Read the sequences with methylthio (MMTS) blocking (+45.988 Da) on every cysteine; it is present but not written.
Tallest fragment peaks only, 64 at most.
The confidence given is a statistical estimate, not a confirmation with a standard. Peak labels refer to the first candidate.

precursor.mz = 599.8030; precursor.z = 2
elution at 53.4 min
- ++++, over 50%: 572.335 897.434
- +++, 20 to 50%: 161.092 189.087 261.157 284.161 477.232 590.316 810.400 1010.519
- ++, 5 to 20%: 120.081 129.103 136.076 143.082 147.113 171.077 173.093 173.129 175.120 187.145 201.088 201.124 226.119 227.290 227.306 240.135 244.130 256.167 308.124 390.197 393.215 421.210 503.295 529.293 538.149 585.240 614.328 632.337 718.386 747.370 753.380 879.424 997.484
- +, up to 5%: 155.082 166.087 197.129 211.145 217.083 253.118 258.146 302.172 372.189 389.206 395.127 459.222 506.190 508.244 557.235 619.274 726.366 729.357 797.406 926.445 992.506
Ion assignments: 147.113 is y1+ +K, 261.157 is y2+ +N, 390.197 is y3+ +E, 477.232 is y4+ +S, 590.316 is y5+ +I, 753.380 is y6+ +Y, 810.400 is y7+ +G, 897.434 is y8+ +S, 1010.519 is y9+ +I, 189.087 is b2+ +ST, 302.172 is b3+ +I, 389.206 is b4+ +S, 129.103 is y1-H2O+, 244.130 is y2-NH3+, 372.189 is y3-H2O+, 459.222 is y4-H2O+, 879.424 is y8-H2O+, 992.506 is y9-H2O+, 171.077 is b2-H2O+, 284.161 is b3-H2O+, 161.092 is a2+, 173.129 is IS-CO internal, 201.124 is IS internal, 217.083 is SE internal, 240.135 is ISG-H2O internal, 258.146 is ISG internal, 308.124 is SGY internal, 421.210 is ISGY internal, 136.076 is imm. Y
Best candidate: STISGYISENK
How sure: 99%
Mods: none | Calculated mass: 1197.5877 Da | Share of listed intensity explained: 62% | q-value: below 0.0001 | Stretches of unproven order: S1-T2

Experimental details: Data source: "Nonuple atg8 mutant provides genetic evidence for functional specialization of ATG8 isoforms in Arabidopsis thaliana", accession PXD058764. The sample is from Arabidopsis thaliana. The sample: strain: Col-0; material: seedlings, 7-day-old; extract: streptavidin pull-down of biotinylated proteins, on-bead trypsin digest. Protease for the digest: trypsin. Which instrument and fragmentation? Orbitrap Exploris 480 and HCD.